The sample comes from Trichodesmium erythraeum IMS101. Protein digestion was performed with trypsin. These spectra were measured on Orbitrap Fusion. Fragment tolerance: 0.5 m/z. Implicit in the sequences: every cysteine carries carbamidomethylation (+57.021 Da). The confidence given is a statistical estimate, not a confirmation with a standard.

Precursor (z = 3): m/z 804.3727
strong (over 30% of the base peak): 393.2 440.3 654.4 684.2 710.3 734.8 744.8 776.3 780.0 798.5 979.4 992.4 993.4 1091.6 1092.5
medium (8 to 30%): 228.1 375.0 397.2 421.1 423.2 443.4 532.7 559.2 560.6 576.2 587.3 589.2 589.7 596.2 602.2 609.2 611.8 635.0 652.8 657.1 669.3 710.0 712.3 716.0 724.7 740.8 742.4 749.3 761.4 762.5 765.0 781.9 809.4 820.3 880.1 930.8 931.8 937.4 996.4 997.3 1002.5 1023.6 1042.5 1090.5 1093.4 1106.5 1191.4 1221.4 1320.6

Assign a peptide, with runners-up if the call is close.
* [Gln->pyro-Glu]-QGDHPACTEIEVVGHETQPPAR	99%

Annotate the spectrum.
y2-H2O at 228.1, b4 at 421.1, y4-NH3 at 423.2, y4 at 440.3, b6 at 589.2, y6 at 669.3, b13++ or y19+++ at 710.3, b7 at 749.3, y14++ at 781.9, y7 at 798.5, b9 at 979.4, y9 at 992.4, y10 at 1091.6, b10 at 1092.5, b10 isotope at 1093.4, b11 at 1221.4, b12 at 1320.6

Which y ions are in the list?
y4, y6, y7, y9, y10 and y14.

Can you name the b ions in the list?
b4, b6, b7, b9, b10, b11 and b12.

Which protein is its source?
DNA topoisomerase 1 (topA, Q11AC4), residues 463 to 484.